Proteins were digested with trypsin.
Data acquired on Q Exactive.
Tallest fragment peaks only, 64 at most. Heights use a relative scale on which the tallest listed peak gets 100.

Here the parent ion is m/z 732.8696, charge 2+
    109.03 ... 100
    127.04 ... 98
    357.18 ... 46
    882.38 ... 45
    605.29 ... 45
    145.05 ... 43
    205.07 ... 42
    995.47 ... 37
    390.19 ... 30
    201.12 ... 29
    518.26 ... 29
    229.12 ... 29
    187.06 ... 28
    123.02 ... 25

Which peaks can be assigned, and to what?
  390.19 y3
  518.26 y4
  605.29 y5
  882.38 y7
  995.47 y8
  229.12 b2
  357.18 b3
  201.12 a2

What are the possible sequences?
1) VEQLLNYSQNEK (confidence 0.99)

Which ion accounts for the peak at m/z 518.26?
m/z 518.26 is identified as y4, representing the last 4 residues (QNEK), charge 1+.